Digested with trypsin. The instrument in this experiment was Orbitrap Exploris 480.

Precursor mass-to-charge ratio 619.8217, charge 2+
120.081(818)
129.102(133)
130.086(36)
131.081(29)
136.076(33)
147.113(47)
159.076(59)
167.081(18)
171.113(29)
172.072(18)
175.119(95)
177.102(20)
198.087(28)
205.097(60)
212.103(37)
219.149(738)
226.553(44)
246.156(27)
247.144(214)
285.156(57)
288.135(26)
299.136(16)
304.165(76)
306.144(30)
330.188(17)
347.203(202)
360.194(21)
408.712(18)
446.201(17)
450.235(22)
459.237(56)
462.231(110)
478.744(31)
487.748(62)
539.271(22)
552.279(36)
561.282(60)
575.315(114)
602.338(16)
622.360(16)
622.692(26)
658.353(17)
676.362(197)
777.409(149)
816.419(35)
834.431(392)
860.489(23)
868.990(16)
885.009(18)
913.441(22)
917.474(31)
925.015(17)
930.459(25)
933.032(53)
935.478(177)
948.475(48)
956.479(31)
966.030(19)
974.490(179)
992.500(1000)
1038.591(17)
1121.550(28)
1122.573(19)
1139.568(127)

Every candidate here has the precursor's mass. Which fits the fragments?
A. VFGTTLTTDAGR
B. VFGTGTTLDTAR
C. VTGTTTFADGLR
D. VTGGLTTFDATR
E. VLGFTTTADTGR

(B)
The matched b and y ions number 7 for A, 13 for B, 3 for C, 5 for D and 2 for E.

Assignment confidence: secure
Labelled peaks: 120.081 is immonium F, 131.081 is internal GT-CO, 159.076 is internal GT, 175.119 is y1, 177.102 is internal FG-CO, 205.097 is internal FG, 219.149 is a2, 246.156 is y2, 247.144 is b2, 288.135 is internal FGT-H2O, 304.165 is b3, 306.144 is internal FGT, 347.203 is y3, 408.712 is y8-H2O++, 459.237 is y9-H2O++, 462.231 is b5, 487.748 is y10-H2O++, 561.282 is y11-H2O++, 575.315 is y5, 658.353 is y6-H2O, 676.362 is y6, 777.409 is b8, 816.419 is y8-H2O, 834.431 is y8, 917.474 is y9-H2O, 935.478 is y9, 974.490 is y10-H2O, 992.500 is y10, 1121.550 is y11-H2O, 1139.568 is y11